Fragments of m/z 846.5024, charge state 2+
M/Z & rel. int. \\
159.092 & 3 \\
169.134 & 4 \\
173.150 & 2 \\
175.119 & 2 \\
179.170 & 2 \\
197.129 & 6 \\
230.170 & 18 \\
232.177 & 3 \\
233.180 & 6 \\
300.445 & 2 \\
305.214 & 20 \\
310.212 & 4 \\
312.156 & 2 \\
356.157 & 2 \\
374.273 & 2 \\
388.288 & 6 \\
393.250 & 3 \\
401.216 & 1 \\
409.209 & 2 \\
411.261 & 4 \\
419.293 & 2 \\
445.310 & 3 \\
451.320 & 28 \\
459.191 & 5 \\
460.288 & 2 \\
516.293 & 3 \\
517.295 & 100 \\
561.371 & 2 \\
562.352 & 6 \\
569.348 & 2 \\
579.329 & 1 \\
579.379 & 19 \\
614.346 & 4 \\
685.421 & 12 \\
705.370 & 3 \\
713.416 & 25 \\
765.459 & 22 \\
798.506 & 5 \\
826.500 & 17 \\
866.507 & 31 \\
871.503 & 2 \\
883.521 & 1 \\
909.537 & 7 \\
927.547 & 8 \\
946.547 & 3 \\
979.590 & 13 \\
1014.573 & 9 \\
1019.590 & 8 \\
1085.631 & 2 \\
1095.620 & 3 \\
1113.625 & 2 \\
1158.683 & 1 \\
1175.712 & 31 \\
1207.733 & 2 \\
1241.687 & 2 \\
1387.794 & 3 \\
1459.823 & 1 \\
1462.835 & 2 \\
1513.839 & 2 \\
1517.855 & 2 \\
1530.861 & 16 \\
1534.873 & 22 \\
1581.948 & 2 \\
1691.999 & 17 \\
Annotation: 451.320 [y1 +K[+304.2071]]; 579.379 [y2 +Q]; 765.459 [y3 +W]; 866.507 [y4 +T]; 979.590 [y5 +I]; 1175.712 [y7 +PV]; 517.295 [b2 +[+304.2071]-PD]; 614.346 [b3 +P]; 713.416 [b4 +V]; 826.500 [b5 +I]; 927.547 [b6 +T]; 1113.625 [b7 +W]; 1241.687 [b8 +Q]; 561.371 [y2-H2O]; 562.352 [y2-NH3]; 1158.683 [y7-NH3]; 909.537 [b6-H2O]; 1095.620 [b7-H2O]; 374.273 [a1]; 685.421 [a4]; 798.506 [a5]; 1085.631 [a7]; 1691.999 [p]; 169.134 [internal-PV-CO]; 197.129 [internal-PV]; 310.212 [internal-PVI]; 312.156 [internal-DPV]; 401.216 [internal-ITW]; 411.261 [internal-PVIT]; 159.092 [imm. W]; 305.214 [tag ion]
Peptide: [+304.2071]-PDPVITWQK[+304.2071]
Certainty: almost certain, 99%
Alternative assignments: -
Modifications: a TMTpro tag on the N-terminus and a TMTpro tag on K9
Calculated mass: 1690.9903 Da
Mass error: -0.1 ppm
Cleavages seen: 7 of 8
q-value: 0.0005

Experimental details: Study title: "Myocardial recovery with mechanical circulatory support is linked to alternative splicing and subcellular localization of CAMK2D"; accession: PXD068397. The sample is from Homo sapiens. Protein cleavage by trypsin. Acquisition instrument: Q Exactive HF-X. Multiply charged fragments may be listed at their singly charged m/z, since the data were charge-deconvoluted.